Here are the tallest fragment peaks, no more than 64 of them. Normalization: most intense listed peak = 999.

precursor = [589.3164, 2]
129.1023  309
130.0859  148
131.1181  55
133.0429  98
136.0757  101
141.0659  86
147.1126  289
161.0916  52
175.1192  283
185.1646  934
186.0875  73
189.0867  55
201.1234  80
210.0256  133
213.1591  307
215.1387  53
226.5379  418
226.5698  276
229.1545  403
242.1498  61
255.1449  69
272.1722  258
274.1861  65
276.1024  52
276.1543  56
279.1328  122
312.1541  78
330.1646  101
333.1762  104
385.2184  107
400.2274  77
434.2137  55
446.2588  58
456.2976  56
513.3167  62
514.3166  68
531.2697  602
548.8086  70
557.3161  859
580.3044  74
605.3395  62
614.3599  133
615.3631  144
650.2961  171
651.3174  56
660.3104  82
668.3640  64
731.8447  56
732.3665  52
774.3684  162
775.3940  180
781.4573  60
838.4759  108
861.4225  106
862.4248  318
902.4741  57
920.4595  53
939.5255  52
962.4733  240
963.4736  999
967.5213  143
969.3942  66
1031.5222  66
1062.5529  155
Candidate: RLDVM(+15.99)TLGEK
Posterior probability: 0.90
PTMs: oxidation on M5
Theoretical neutral mass: 1176.6173 Da
Precursor error: +0.8 ppm
Bond coverage: 5 of 9
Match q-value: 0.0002
Source protein: Iron ABC transporter permease (CBS1_02060, A0ABX5QUQ8)
Measured neutral mass: 1176.618 Da
Assignments: 147.11 -> y1, 276.15 -> y2, 333.18 -> y3, 446.26 -> y4, 385.22 -> b3, 732.37 -> b6, 902.47 -> b8, 1031.52 -> b9, 129.10 -> y1-H2O, 130.09 -> y1-NH3, 775.39 -> y7-H2O, 781.46 -> b7-CH4SO, 838.48 -> b8-CH4SO, 967.52 -> b9-CH4SO, 557.32 -> precursor-CH4SO 2+, 580.30 -> precursor-H2O 2+

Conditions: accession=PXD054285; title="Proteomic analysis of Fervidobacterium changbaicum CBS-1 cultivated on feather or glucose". The sample derives from Fervidobacterium changbaicum. Sample conditions: strain: CBS-1; genome: CP026721. enzyme=trypsin. The spectra were recorded on Orbitrap Exploris 480.